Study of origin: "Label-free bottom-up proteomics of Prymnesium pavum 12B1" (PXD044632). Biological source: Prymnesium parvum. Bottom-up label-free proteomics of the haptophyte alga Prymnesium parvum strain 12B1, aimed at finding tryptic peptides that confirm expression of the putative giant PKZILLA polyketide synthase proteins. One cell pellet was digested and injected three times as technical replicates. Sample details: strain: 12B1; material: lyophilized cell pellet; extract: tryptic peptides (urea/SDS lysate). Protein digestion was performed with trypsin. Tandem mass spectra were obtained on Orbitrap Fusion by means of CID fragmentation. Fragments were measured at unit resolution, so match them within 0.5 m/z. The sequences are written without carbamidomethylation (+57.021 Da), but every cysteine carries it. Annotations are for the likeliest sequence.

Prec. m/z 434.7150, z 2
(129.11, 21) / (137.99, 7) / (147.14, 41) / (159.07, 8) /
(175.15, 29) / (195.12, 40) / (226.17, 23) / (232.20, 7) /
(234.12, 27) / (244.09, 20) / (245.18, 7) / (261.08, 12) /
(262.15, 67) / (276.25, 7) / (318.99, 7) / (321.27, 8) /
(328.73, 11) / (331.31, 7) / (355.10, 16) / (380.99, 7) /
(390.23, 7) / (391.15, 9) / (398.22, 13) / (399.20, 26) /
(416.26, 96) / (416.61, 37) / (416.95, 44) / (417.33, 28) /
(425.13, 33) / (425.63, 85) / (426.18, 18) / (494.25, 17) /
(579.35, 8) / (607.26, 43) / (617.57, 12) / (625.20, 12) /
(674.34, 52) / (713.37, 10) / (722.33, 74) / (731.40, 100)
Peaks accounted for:
- 147.14: y1 +K
- 262.15: y2 +D
- 674.34: y7
- 731.40: y8 +G
- 195.12: b2 +HG
- 494.25: b6
- 607.26: b7 +L
- 722.33: b8 +D
- 129.11: y1-H2O
- 244.09: y2-H2O
- 328.73: y7-H2O 2+
- 713.37: y8-H2O
- 234.12: b3-H2O
- 579.35: a7
- 425.63: p-H2O 2+
Best candidate: HGGNAGLDK
Confidence: firm, 99%
Other possibilities: n/a
Mods: none
Chemical formula: C35H57N13O13
Calculated mass: 867.4199 Da
Error: -5.1 ppm
Taxon: Prymnesium parvum
Residues the ladder does not order: G3-G6